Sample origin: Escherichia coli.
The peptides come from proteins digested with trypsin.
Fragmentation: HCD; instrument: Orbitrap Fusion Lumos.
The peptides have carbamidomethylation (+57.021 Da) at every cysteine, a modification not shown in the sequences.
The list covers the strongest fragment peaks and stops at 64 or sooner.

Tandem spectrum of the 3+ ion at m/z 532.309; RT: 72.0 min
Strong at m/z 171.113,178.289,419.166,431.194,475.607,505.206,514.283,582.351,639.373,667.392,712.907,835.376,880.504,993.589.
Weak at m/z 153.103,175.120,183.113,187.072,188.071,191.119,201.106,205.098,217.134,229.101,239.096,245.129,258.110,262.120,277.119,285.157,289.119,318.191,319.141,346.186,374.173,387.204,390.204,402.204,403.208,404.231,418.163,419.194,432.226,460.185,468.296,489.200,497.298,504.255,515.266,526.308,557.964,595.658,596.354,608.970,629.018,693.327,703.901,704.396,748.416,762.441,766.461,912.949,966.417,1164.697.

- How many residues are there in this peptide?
  Length: 15 residues.

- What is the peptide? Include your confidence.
  #1 AVFNGLINVAQHAIK - secure

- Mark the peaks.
  153.10 b_2-18, 171.11 b_2, 262.12 internal-FN, 285.16 internal-NGL, 319.14 internal-FNG, 404.23 a_4, 432.23 b_4, 468.30 y_4, 475.61 y_13^3, 497.30 y_9^2, 526.31 parent-18^3, 582.35 y_11^2, 596.35 y_5, 639.37 y_12^2, 667.39 y_6, 704.40 y_13-17^2, 712.91 y_13^2, 762.44 y_14^2, 766.46 y_7, 880.50 y_8, 993.59 y_9